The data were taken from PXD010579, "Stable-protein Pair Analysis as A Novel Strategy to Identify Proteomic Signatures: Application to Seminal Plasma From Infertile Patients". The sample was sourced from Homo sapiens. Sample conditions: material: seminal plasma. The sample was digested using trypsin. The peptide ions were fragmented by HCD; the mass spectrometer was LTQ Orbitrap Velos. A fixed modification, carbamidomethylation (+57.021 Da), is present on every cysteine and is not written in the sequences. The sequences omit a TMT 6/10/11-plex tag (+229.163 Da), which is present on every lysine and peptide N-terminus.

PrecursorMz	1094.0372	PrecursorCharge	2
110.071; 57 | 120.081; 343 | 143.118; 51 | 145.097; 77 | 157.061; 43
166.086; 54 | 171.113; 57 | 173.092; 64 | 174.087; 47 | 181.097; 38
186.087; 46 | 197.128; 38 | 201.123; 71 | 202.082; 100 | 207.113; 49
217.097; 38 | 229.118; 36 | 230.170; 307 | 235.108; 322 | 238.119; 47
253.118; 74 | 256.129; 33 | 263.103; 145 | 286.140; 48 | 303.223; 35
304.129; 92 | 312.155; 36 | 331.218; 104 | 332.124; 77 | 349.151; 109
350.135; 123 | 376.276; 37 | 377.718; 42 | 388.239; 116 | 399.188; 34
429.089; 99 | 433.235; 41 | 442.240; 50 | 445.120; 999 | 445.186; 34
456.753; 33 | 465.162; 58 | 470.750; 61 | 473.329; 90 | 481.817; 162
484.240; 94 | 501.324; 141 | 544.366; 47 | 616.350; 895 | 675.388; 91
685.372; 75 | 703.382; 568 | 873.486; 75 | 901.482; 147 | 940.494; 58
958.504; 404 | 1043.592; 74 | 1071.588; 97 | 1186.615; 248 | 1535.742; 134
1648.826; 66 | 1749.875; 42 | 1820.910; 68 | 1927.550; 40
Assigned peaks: 166.086 y(1) | 253.118 y(2) | 331.218 b(1) | 388.239 b(2) | 501.324 b(3) | 616.350 b(4) | 703.382 b(5) | 901.482 b(7) | 958.504 b(8) | 1071.588 b(9) | 1186.615 b(10) | 1535.742 b(13) | 1648.826 b(14) | 1749.875 b(15) | 1820.910 b(16) | 235.108 y(2)-H2O | 349.151 y(3)-H2O | 350.135 y(3)-NH3 | 685.372 b(5)-H2O | 940.494 b(8)-H2O | 303.223 a(1) | 473.329 a(3) | 675.388 a(5) | 873.486 a(7) | 1043.592 a(9) | 143.118 int. GL-CO | 145.097 int. TA-CO | 171.113 int. GL | 173.092 int. TA | 174.087 int. NS-CO | 186.087 int. AN | 201.123 int. LD-CO | 202.082 int. NS | 229.118 int. LD | 238.119 int. PTG-H2O | 256.129 int. PTG | 263.103 int. DF | 286.140 int. GLD | 465.162 int. DFSD | 484.240 int. PTGID | 120.081 imm(F) | 230.170 cleaved tag
Proposed sequence: TGLDSPTGIDFSDITANSF 0.99
Mods: only the fixed ones; Elemental formula: C93[13C]4H148N21[15N]O35; Error: +0.8 ppm; Matched intensity: 73%; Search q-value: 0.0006; Species: Homo sapiens; Neutral mass: 2186.060 Da; Order not shown by the fragments: P6-T7, F11-D13